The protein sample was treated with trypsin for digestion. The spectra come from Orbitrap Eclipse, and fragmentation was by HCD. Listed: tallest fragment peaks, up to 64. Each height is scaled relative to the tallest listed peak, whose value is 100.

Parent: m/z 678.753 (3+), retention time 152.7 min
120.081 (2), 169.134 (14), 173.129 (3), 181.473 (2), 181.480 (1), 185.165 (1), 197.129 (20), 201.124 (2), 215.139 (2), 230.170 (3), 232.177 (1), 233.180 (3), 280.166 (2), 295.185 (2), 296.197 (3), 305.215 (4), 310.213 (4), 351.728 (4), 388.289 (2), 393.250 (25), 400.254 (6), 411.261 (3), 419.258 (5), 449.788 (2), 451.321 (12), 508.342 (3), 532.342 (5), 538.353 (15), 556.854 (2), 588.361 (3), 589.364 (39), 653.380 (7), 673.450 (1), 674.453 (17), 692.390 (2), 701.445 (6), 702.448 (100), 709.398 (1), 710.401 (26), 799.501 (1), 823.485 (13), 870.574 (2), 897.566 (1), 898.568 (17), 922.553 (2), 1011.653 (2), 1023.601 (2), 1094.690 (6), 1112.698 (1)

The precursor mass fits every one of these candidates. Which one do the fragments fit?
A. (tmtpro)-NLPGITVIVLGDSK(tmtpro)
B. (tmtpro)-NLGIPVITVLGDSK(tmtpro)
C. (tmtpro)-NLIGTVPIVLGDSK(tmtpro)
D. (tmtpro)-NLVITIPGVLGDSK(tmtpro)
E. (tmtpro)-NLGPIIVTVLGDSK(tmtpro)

The peptide is (tmtpro)-NLGIPVITVLGDSK(tmtpro) (B).

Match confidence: confident
Matched peaks: {"y1": 451.321, "y2": 538.353, "y3": 653.380, "y4": 710.401, "y5": 823.485, "y6": 922.553, "y7": 1023.601, "b1": 419.258, "b2": 532.342, "b3": 589.364, "b4": 702.448, "b5": 799.501, "b6": 898.568, "b7": 1011.653, "b8": 1112.698, "y4-18": 692.390, "b8-18": 1094.690, "a4": 674.453, "a6": 870.574, "int. PV-28": 169.134, "int. TV-28": 173.129, "int. PV": 197.129, "int. TV": 201.124, "int. IT": 215.139, "int. IPV": 310.213, "int. PVIT": 411.261, "whole tag": 305.215}